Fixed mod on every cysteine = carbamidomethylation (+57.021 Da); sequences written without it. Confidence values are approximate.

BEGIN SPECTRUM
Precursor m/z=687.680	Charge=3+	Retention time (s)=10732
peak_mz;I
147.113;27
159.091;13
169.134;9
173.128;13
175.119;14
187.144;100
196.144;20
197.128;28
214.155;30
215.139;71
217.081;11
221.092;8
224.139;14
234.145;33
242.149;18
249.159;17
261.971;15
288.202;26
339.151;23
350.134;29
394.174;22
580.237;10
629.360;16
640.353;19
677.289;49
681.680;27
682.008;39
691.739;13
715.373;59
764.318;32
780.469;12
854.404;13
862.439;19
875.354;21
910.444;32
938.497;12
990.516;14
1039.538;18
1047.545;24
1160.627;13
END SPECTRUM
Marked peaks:
147.113 → y1
187.144 → internal-LT-CO
197.128 → internal-LT-H2O
214.155 → a2
215.139 → internal-LT
217.081 → internal-TD
224.139 → b2-H2O
234.145 → y2
242.149 → b2
339.151 → y6^2+
394.174 → y3
580.237 → y5
640.353 → b11-H2O^2+
677.289 → y6
681.680 → precursor-H2O^3+
682.008 → precursor-NH3^3+
764.318 → y7
875.354 → y8-NH3
910.444 → y16^2+
938.497 → b8-NH3
1039.538 → b9-NH3
Likeliest peptide: QLLTDRLDTLQSPADCSK
Assignment confidence: 90%
Elemental formula: C85H145N25O32S; Matched intensity: 65%; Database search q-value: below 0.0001; Source protein: Uncharacterized protein (TRIADDRAFT_49632, B3RKV6); Order taken from the database: Q1-L2, L3-Q11, A14-D15

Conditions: Biological source: Trichoplax sp. H2. Conditions of this sample: material: whole animals. The protease here was trypsin. Fragmentation: HCD; instrument: Q Exactive.